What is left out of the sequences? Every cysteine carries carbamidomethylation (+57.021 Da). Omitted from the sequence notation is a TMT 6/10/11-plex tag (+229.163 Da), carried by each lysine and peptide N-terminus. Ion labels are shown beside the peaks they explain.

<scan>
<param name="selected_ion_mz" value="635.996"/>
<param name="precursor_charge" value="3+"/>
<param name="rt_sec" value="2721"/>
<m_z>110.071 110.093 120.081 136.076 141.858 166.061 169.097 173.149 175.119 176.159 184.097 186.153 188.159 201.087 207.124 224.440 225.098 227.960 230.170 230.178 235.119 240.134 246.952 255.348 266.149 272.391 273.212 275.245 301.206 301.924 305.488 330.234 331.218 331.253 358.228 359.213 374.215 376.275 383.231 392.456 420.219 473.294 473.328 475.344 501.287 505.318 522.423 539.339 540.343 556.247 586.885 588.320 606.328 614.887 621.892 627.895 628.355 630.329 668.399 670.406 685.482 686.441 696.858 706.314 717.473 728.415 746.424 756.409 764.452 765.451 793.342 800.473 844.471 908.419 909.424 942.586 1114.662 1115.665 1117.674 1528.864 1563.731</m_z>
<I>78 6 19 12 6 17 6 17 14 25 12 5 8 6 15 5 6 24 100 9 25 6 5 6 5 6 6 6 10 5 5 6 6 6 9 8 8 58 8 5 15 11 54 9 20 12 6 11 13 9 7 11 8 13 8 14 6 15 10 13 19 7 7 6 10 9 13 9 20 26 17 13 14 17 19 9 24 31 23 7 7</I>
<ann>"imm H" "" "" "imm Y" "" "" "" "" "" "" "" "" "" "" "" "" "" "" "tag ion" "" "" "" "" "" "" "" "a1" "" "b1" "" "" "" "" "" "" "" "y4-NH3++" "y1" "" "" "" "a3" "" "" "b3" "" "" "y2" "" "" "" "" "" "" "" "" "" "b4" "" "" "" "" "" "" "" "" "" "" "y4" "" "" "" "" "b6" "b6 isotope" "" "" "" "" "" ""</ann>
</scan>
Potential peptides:
  AAEEYDPHPQYK, probability 99%
Mods: only the fixed ones
Chemical formula: C81[13C]8H130N18[15N]2O26
Share of listed intensity explained: 33%
Backbone bonds with an ion: 7 of 11
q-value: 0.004
Species: Drosophila melanogaster
Neutral mass: 1904.966 Da

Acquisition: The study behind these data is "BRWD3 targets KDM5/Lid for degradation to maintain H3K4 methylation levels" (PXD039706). This sample is of Drosophila melanogaster origin. Recorded for this sample: material: embryos; time: 18-24 h after egg laying; extract: anti-HA immunoprecipitation; mixed conditions: BRWD3-HA IP and Oregon-R control IP, 3 replicates each. The digest was prepared with trypsin. Fragment spectra were generated by HCD and measured on Orbitrap Fusion.